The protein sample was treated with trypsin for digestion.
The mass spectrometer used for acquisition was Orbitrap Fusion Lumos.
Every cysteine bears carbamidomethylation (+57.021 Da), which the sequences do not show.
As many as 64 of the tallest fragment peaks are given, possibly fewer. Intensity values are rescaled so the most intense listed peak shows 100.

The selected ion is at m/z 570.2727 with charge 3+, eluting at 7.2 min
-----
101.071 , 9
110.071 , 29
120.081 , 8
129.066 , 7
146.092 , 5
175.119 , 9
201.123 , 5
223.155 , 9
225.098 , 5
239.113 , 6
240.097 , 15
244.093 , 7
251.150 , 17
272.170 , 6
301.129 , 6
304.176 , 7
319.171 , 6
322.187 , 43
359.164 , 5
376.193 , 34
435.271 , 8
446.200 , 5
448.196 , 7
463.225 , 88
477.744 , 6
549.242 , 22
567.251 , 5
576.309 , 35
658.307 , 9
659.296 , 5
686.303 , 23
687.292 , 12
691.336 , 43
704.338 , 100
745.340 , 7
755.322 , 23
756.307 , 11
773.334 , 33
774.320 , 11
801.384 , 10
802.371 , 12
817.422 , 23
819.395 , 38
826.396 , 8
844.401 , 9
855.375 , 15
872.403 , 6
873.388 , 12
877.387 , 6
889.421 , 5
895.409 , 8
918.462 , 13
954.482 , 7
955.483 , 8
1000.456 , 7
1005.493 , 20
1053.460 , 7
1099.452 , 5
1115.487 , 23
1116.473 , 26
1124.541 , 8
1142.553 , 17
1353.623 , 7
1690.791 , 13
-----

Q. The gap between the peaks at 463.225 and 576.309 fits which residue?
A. With a residue mass of 113.084, leucine or isoleucine (L/I) matches the gap of 113.084.

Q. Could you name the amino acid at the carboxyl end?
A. R (arginine).

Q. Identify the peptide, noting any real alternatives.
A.
1. QQFYHSVQDLSGGSR (99%)

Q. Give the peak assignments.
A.
a1: 101.071
immonium H: 110.071
immonium F: 120.081
y1: 175.119
internal LS: 201.123
internal HS: 225.098
b2-H2O: 239.113
b2-NH3: 240.097
internal QD: 244.093
internal YH: 301.129
y3: 319.171
y4-NH3: 359.164
y4: 376.193
y5-NH3: 446.200
internal FYH: 448.196
y5: 463.225
b4-H2O: 549.242
b4: 567.251
y6: 576.309
b11-H2O++: 658.307
b5-H2O: 686.303
b5-NH3: 687.292
y7: 691.336
b6-H2O: 773.334
b6-NH3: 774.320
y8-H2O: 801.384
y8-NH3: 802.371
y8: 819.395
b7-H2O: 872.403
b7-NH3: 873.388
y9: 918.462
b8-H2O: 1000.456
y10: 1005.493
b9-H2O: 1115.487
b9-NH3: 1116.473
y11-H2O: 1124.541
y11: 1142.553
Probably mixed in: AIHLPAETMR, 2+, precursor 569.81. Ions: b3 322.187, b4 435.271, y6 704.338, y7 817.422, y8 954.482